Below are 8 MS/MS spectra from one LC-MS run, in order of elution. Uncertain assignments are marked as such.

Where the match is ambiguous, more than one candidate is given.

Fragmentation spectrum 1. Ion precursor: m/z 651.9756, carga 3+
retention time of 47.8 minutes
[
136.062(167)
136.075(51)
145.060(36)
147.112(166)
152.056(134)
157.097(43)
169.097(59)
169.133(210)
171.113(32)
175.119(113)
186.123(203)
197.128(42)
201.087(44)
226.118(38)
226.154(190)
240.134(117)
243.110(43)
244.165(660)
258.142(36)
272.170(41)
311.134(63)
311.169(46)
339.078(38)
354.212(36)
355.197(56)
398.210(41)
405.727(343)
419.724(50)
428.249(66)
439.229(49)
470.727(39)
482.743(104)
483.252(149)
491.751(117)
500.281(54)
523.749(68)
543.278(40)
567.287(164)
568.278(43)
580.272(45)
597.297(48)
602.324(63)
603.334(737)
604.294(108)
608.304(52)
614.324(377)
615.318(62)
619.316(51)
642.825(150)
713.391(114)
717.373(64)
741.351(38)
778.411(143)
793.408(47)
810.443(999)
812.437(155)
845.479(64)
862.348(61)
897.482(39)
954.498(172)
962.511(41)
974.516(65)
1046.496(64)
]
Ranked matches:
* KGS[Phospho]LKN[Deamidated]GSM[Oxidation]GSPVNQQPK | 0.90
Mods: phosphorylation on S3, deamidation on N6 and oxidation on M9; Backbone bonds with an ion: 9 of 17
Assigned peaks: 145.060 -> int GS | 147.112 -> y(1)+ | 169.097 -> b(2)-NH3+ | 169.133 -> int PV-CO | 186.123 -> b(2)+ | 197.128 -> int PV | 226.118 -> int QP | 226.154 -> y(2)-H2O+ | 243.110 -> int NQ | 244.165 -> y(2)+ | 311.169 -> int PVN | 354.212 -> y(3)-H2O+ | 355.197 -> y(3)-NH3+ | 405.727 -> y(7)++ | 439.229 -> int PVNQ | 483.252 -> y(4)-NH3+ | 500.281 -> y(4)+ | 523.749 -> b(11)-H3PO4++ | 567.287 -> int PVNQQ | 597.297 -> y(5)-NH3+ | 614.324 -> y(5)+ | 619.316 -> precursor-H3PO4+++ | 713.391 -> y(6)+ | 810.443 -> y(7)+ | 897.482 -> y(8)+ | 954.498 -> y(9)+ | 1046.496 -> b(11)-H3PO4+

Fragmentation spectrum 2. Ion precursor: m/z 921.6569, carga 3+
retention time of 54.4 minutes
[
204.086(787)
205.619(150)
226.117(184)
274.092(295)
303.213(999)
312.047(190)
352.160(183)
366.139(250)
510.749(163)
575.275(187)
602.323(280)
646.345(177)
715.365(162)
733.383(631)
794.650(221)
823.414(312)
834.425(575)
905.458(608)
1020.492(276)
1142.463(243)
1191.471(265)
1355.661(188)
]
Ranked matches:
* GQPGS[Phospho]QEES[Phospho]EES[Phospho]EEDATSEVDKR | 0.75
* something else | 0.25
Assigned peaks: 226.117 -> int QP | 303.213 -> y(2)+ | 510.749 -> y(9)++ | 575.275 -> y(10)++ | 646.345 -> y(5)+ | 715.365 -> y(6)-H2O+ | 733.383 -> y(6)+ | 834.425 -> y(7)+ | 905.458 -> y(8)+ | 1020.492 -> y(9)+

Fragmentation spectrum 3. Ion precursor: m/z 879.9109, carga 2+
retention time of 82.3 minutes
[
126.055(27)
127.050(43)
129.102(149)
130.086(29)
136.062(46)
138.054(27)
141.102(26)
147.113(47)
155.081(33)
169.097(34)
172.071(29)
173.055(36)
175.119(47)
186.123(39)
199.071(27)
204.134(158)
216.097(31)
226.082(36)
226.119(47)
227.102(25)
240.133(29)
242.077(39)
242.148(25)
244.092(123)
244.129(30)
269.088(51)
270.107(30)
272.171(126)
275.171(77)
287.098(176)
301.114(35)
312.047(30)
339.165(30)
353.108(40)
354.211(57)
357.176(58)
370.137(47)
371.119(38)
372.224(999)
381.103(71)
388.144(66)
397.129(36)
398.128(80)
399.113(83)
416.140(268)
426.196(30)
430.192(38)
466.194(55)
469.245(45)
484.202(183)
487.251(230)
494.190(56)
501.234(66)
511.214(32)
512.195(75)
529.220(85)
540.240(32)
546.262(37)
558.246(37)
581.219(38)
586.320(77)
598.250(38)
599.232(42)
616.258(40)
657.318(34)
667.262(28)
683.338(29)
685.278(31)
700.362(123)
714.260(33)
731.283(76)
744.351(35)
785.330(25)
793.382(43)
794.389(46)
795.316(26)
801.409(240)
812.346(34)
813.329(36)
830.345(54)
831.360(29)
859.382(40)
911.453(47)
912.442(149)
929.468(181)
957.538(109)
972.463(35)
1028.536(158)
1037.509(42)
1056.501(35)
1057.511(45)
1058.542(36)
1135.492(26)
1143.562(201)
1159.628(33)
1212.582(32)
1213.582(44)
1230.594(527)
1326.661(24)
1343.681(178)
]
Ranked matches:
* N[Deamidated]GNELSDVQTNVDPAGK | 0.55
* NGN[Deamidated]ELSDVQTNVDPAGK | 0.40
Assigned peaks for the first candidate: 129.102 -> y(1)-H2O+ | 130.086 -> y(1)-NH3+ | 141.102 -> int PA-CO | 147.113 -> y(1)+ | 169.097 -> int PA | 172.071 -> int GN | 173.055 -> b(2)+ | 186.123 -> y(2)-H2O+ | 204.134 -> y(2)+ | 216.097 -> int TN | 226.082 -> int NE-H2O | 226.119 -> int PAG | 244.092 -> int NE | 269.088 -> b(3)-H2O+ | 275.171 -> y(3)+ | 287.098 -> b(3)+ | 301.114 -> int GNE | 339.165 -> int NEL-H2O | 354.211 -> y(4)-H2O+ | 357.176 -> int NEL | 372.224 -> y(4)+ | 388.144 -> a(4)+ | 398.128 -> b(4)-H2O+ | 399.113 -> b(4)-NH3+ | 416.140 -> b(4)+ | 426.196 -> int NVDP | 430.192 -> int SDVQ | 469.245 -> y(5)-H2O+ | 487.251 -> y(5)+ | 511.214 -> b(5)-H2O+ | 512.195 -> b(5)-NH3+ | 529.220 -> b(5)+ | 586.320 -> y(6)+ | 598.250 -> b(6)-H2O+ | 599.232 -> b(6)-NH3+ | 616.258 -> b(6)+ | 683.338 -> y(7)-NH3+ | 700.362 -> y(7)+ | 714.260 -> b(7)-NH3+ | 731.283 -> b(7)+ | 801.409 -> y(8)+ | 812.346 -> b(8)-H2O+ | 813.329 -> b(8)-NH3+ | 830.345 -> b(8)+ | 911.453 -> y(9)-H2O+ | 912.442 -> y(9)-NH3+ | 929.468 -> y(9)+ | 1028.536 -> y(10)+ | 1143.562 -> y(11)+ | 1212.582 -> y(12)-H2O+ | 1213.582 -> y(12)-H2O+ M+1 | 1230.594 -> y(12)+ | 1326.661 -> y(13)-NH3+ | 1343.681 -> y(13)+

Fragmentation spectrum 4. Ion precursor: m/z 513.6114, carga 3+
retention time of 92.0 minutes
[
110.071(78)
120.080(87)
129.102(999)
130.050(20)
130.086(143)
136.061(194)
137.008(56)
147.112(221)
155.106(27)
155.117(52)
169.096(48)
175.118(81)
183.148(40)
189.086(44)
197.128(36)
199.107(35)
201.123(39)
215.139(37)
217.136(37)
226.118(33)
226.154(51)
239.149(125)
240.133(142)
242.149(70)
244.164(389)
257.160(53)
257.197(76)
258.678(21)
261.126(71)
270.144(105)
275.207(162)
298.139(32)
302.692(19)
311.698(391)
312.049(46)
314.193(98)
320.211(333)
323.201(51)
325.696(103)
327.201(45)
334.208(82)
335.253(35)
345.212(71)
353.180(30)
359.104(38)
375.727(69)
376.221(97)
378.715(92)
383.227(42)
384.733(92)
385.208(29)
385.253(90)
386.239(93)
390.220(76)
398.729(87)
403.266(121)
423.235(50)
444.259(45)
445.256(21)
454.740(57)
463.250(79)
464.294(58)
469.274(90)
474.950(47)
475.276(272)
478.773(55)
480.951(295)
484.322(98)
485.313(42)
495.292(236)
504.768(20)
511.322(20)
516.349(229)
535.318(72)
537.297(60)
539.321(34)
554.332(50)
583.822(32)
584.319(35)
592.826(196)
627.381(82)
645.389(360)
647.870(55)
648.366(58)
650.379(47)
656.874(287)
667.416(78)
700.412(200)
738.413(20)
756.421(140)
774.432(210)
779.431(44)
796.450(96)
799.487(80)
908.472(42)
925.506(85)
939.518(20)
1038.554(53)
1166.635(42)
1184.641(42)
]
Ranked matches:
* ELKDLLT[Phospho]ELQKK with an M+1 precursor | 0.95
Mods: phosphorylation on T7; Backbone bonds with an ion: 5 of 11
Assigned peaks: 129.102 -> y(1)-H2O+ | 130.086 -> y(1)-NH3+ | 147.112 -> y(1)+ | 215.139 -> a(2)+ | 257.197 -> y(2)-H2O+ | 258.678 -> y(4)++ | 275.207 -> y(2)+ | 314.193 -> y(5)-H2O++ | 323.201 -> y(5)++ | 385.253 -> y(3)-H2O+ | 386.239 -> y(3)-NH3+ | 403.266 -> y(3)+ | 516.349 -> y(4)+ | 535.318 -> y(9)-H3PO4++ | 627.381 -> y(5)-H2O+ | 645.389 -> y(5)+

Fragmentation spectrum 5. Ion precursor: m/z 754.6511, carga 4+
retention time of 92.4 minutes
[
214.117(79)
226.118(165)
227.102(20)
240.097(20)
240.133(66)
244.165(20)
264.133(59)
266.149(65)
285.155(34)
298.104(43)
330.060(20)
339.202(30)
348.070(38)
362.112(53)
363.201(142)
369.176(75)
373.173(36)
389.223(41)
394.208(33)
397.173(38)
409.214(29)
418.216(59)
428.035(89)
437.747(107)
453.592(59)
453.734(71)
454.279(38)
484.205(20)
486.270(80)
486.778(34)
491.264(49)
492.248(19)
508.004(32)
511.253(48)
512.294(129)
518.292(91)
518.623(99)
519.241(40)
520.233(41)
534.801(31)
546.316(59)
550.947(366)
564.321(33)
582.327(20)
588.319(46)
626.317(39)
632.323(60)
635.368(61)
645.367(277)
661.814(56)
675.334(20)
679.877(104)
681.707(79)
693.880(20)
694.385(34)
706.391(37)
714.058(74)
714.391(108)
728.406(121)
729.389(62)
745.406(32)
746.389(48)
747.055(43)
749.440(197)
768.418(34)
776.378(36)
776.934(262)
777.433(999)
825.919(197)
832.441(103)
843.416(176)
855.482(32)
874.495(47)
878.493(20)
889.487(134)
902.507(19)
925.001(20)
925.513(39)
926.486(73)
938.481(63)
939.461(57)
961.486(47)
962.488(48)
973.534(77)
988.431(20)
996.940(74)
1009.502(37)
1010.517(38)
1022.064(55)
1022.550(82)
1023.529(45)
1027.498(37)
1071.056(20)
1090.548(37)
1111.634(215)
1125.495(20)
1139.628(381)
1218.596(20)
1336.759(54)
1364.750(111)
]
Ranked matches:
* AAAAARPPAPPPAPQPPS[Phospho]PTPSPPRPTLAR with an M+1 precursor | 0.98
Mods: phosphorylation on S18; Backbone bonds with an ion: 13 of 29
Assigned peaks: 214.117 -> b(3)+ | 226.118 -> int PQ | 266.149 -> int PPA | 285.155 -> b(4)+ | 362.112 -> int PPS[Phospho] | 363.201 -> int PPAP | 389.223 -> b(9)++ | 394.208 -> int PAPQ | 437.747 -> b(10)++ | 454.279 -> y(8)++ | 486.270 -> b(11)++ | 491.264 -> int PPAPQ | 512.294 -> b(6)+ | 534.801 -> b(12)++ | 546.316 -> y(10)++ | 550.947 -> y(15)+++ | 588.319 -> y(11)-NH3++ | 645.367 -> y(12)++ | 679.877 -> y(13)-H3PO4++ | 706.391 -> b(8)+ | 728.406 -> y(14)-H3PO4++ | 749.440 -> a(9)+ | 776.934 -> y(15)-H3PO4++ | 777.433 -> b(9)+ | 825.919 -> y(15)++ | 874.495 -> b(10)+ | 889.487 -> y(17)-H3PO4++ | 925.001 -> y(18)-H3PO4++ | 938.481 -> y(17)++ | 962.488 -> b(20)++ | 973.534 -> y(19)-H3PO4++ | 1022.064 -> y(20)-H3PO4++ | 1071.056 -> y(20)++ | 1111.634 -> a(13)+ | 1139.628 -> b(13)+ | 1364.750 -> b(15)+

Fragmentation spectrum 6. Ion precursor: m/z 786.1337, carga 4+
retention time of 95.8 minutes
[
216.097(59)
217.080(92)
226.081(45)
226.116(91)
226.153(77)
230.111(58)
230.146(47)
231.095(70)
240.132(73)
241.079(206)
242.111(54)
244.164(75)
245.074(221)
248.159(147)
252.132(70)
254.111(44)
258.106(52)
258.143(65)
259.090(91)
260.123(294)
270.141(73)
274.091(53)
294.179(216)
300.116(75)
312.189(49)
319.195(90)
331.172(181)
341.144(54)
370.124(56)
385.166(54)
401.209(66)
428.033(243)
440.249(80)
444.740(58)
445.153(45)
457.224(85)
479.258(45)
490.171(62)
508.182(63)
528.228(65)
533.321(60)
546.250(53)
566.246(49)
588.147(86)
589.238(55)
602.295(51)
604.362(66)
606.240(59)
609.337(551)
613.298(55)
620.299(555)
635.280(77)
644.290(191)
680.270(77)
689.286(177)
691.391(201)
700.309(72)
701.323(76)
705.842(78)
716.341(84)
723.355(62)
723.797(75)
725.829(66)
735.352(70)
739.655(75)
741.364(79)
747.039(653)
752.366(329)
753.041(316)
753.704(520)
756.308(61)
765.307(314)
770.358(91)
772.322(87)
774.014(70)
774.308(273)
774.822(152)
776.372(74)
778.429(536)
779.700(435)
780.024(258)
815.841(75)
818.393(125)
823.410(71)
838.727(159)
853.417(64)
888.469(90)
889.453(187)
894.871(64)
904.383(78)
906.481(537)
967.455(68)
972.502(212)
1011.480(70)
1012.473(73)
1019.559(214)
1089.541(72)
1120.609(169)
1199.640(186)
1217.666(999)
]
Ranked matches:
* SATPATDGRAT[Phospho]PATEESTVPTIQSSATLATK with an M+1 precursor | 0.65
* SATPAT[Phospho]DGRATPATEESTVPTIQSSATLATK with an M+1 precursor | 0.05
* SATPATDGRATPATEES[Phospho]TVPTIQSSATLATK with an M+1 precursor | 0.05
* something else | 0.25
Assigned peaks for the first candidate: 230.146 -> y(2)-H2O+ | 242.111 -> b(3)-H2O+ | 248.159 -> y(2)+ | 252.132 -> int ATP-H2O | 260.123 -> b(3)+ | 270.141 -> int ATP | 294.179 -> y(6)-NH3++ | 312.189 -> int PTI | 319.195 -> y(3)+ | 385.166 -> int PATD | 440.249 -> int PTIQ | 444.740 -> y(9)-H2O++ | 528.228 -> int PATEE | 533.321 -> y(5)+ | 604.362 -> y(6)+ | 609.337 -> y(12)++ | 644.290 -> b(7)+ | 691.391 -> y(7)+ | 778.429 -> y(8)+ | 888.469 -> y(9)-H2O+ | 889.453 -> y(9)-NH3+ | 904.383 -> b(18)-NH3++ | 906.481 -> y(9)+ | 1011.480 -> b(11)-H3PO4+ | 1012.473 -> b(21)-H3PO4++ | 1019.559 -> y(10)+ | 1120.609 -> y(11)+ | 1199.640 -> y(12)-H2O+ | 1217.666 -> y(12)+

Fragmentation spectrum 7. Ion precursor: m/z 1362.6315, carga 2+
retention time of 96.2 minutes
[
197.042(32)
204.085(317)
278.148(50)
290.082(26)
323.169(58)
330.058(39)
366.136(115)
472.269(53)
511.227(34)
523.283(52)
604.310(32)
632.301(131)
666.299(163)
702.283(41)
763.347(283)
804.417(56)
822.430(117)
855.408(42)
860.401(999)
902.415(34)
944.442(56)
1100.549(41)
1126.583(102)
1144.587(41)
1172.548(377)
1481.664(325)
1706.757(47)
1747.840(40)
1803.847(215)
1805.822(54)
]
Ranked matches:
* ATLGPT[Phospho]PTTPPQPPDPSQPPPGPMQH with an M+1 precursor | 0.35
* AT[Phospho]LGPTPTTPPQPPDPSQPPPGPMQH with an M+1 precursor | 0.30
* ATLGPTPTT[Phospho]PPQPPDPSQPPPGPMQH with an M+1 precursor | 0.20
* ATLGPTPT[Phospho]TPPQPPDPSQPPPGPMQH with an M+1 precursor | 0.05
Assigned peaks for the first candidate: 323.169 -> int PPQ | 511.227 -> int PGPMQ | 523.283 -> b(6)-H3PO4+ | 632.301 -> int PPQPPD | 666.299 -> y(6)+ | 763.347 -> y(7)+ | 822.430 -> b(9)-H3PO4+ | 860.401 -> y(8)+ | 902.415 -> y(17)++ | 944.442 -> y(18)-NH3++ | 1144.587 -> b(12)-H3PO4+ | 1172.548 -> y(11)+ | 1481.664 -> y(14)+ | 1706.757 -> y(16)+ | 1803.847 -> y(17)+

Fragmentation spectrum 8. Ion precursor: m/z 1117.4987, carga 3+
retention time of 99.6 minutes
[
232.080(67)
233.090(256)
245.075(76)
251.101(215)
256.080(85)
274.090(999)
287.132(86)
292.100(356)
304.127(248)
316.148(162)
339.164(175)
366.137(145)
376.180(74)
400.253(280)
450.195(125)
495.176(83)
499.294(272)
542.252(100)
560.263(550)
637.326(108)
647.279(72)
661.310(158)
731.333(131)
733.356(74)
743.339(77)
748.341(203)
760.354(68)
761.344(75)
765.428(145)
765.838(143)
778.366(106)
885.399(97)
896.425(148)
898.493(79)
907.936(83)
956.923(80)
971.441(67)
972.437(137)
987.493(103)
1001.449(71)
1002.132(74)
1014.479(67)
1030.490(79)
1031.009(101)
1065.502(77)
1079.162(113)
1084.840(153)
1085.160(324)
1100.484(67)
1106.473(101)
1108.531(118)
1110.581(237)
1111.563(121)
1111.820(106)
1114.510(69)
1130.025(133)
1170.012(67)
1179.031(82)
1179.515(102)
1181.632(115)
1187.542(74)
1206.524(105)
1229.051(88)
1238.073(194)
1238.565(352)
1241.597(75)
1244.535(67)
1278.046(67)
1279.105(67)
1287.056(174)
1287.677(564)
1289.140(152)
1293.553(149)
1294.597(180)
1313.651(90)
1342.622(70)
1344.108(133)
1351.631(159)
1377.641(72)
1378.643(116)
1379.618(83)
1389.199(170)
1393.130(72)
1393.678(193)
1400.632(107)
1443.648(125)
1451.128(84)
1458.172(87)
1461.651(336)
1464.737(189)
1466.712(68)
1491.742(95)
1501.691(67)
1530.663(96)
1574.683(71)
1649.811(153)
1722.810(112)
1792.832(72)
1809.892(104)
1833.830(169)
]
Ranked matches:
* YSAQTNITDESLDRKSPAS[Phospho]SFSHSTPSGN[Deamidated]GK | 0.90
Mods: phosphorylation on S19 and deamidation on N29; Backbone bonds with an ion: 15 of 30
Assigned peaks: 233.090 -> b(2)-H2O+ | 245.075 -> int DE | 251.101 -> b(2)+ | 287.132 -> int SAQ | 304.127 -> b(3)-H2O+ | 316.148 -> int SLD | 376.180 -> y(4)+ | 450.195 -> b(4)+ | 542.252 -> y(6)-H2O+ | 560.263 -> y(6)+ | 647.279 -> b(6)-H2O+ | 661.310 -> y(7)+ | 748.341 -> y(8)+ | 760.354 -> b(7)-H2O+ | 761.344 -> b(7)-NH3+ | 765.838 -> y(16)-H3PO4++ | 778.366 -> b(7)+ | 885.399 -> y(9)+ | 896.425 -> b(16)-H2O++ | 907.936 -> y(18)-H3PO4++ | 956.923 -> y(18)++ | 972.437 -> y(10)+ | 1065.502 -> y(21)-H3PO4++ | 1084.840 -> precursor-H3PO4+++ | 1106.473 -> b(10)-NH3+ | 1111.820 -> precursor-NH3+++ | 1114.510 -> y(21)++ | 1130.025 -> y(22)-H3PO4++ | 1170.012 -> y(22)-H2O++ | 1179.031 -> y(22)++ | 1187.542 -> y(23)-H3PO4++ | 1206.524 -> y(12)+ | 1238.073 -> y(24)-H3PO4++ | 1238.565 -> y(24)-H3PO4++ M+1 | 1278.046 -> y(24)-H2O++ | 1287.056 -> y(24)++ | 1293.553 -> b(23)-NH3++ | 1294.597 -> y(25)-H3PO4++ | 1351.631 -> y(26)-H3PO4++ | 1400.632 -> y(26)++ | 1443.648 -> y(15)-H3PO4+ | 1451.128 -> y(27)++ | 1501.691 -> y(29)-H3PO4++ | 1530.663 -> y(16)-H3PO4+ | 1722.810 -> b(15)+ | 1792.832 -> b(16)-NH3+

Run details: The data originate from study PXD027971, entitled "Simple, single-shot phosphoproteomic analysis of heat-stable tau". The study's record names Macaca mulatta and Rattus norvegicus. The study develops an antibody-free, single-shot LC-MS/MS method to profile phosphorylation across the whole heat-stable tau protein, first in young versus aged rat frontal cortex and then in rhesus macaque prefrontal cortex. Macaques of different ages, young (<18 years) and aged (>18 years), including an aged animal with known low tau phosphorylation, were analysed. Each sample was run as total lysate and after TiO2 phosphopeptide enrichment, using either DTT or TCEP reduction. Recorded for this sample: material: dorsolateral prefrontal cortex; time: 15.5 years of age; age group: young; extract: heat-stable fraction, TiO2 phosphopeptide enrichment. The proteins underwent trypsin digestion. The measurements were made on Q Exactive.